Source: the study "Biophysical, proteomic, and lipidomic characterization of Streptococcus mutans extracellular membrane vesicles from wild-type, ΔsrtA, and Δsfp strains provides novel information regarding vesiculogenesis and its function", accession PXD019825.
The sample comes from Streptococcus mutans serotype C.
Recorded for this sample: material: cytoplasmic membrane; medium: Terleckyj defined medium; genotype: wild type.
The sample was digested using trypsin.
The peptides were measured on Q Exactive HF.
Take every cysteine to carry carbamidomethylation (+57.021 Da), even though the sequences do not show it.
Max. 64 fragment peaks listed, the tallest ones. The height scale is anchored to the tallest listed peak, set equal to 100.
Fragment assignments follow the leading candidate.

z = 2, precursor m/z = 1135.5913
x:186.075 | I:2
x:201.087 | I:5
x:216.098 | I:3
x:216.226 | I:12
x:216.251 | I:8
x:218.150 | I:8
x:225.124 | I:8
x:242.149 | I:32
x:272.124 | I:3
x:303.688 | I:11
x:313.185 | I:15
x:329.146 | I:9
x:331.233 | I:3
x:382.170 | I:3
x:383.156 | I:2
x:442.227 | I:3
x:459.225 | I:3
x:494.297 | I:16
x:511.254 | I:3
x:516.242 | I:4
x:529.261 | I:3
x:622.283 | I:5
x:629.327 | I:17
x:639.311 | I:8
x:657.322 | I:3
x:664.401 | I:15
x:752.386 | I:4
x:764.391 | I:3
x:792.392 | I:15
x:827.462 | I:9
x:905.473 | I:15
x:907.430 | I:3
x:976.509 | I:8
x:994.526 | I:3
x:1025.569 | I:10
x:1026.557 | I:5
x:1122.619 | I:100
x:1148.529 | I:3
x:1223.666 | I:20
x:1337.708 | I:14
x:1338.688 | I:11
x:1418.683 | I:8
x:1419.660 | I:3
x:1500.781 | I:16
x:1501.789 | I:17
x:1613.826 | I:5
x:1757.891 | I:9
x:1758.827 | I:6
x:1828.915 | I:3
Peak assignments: {"1122.619": "y10", "242.149": "b2", "1223.666": "y11", "629.327": "a7", "1501.789": "y13 isotope", "494.297": "y4", "1500.781": "y13", "664.401": "y6", "313.185": "b3", "1337.708": "y12", "1025.569": "y9", "1757.891": "y16", "329.146": "internal QAE", "827.462": "y7", "218.150": "y2", "225.124": "b2-NH3", "639.311": "b7-H2O", "201.087": "internal AE", "752.386": "b8-H2O", "516.242": "internal PPTYG", "272.124": "internal AEA", "1828.915": "y17", "442.227": "b4", "331.233": "y3", "657.322": "b7", "216.098": "internal NT", "459.225": "internal PPTY"}
Likeliest peptide: IQAEAGSLYNTPPTYGIYIAK [0.99]
Calculated monoisotopic mass: 2269.1630 Da
Mass error: +2.2 ppm
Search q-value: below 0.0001
Source protein: Phosphoserine aminotransferase (serC, Q8DSV3)
Location: 230-250
Taxon: Streptococcus mutans
Observed mass: 2269.168 Da
Order not shown by the fragments: I1-Q2, G6-S7, P13-T14, G16-I17, A20-K21